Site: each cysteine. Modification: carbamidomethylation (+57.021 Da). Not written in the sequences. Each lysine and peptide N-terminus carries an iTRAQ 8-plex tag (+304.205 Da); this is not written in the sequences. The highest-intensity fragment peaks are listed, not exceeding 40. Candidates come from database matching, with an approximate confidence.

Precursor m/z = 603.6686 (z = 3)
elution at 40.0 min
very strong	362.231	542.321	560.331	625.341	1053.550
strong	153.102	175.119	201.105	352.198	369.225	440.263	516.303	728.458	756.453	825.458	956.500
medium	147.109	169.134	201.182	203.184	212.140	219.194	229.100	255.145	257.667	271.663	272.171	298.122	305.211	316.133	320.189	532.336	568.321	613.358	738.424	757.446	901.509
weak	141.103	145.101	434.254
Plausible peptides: {"GPTPVPMSLGQAPPR": "99%"}
Mods: only the fixed ones; Formula: C73[13C]7H133N22[15N]O22S; Intensity explained: 78%; Backbone bonds with an ion: 12 of 14; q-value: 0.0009
Marked peaks:
175.119	y1
201.105	int. PM-CO
229.100	int. PM
255.145	y2-NH3
272.171	y2
298.122	int. PMS-H2O
305.211	intact tag
316.133	int. PMS
352.198	y3-NH3
362.231	b1
369.225	y3
440.263	y4
532.336	a3
542.321	b3-H2O
560.331	b3
568.321	y5
625.341	y6
728.458	a5
738.424	y7
756.453	b5
825.458	y8
956.500	y9
1053.550	y10

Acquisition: The sample was prepared from Capra hircus. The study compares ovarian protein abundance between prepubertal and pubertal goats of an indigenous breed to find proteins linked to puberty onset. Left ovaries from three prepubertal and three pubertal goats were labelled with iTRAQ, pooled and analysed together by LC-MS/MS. Recorded for this sample: strain: Anhui white goat; material: ovary; itraq mix: prepubertal and pubertal ovaries. Enzyme used for proteolysis: trypsin. Source instrument: Q Exactive HF.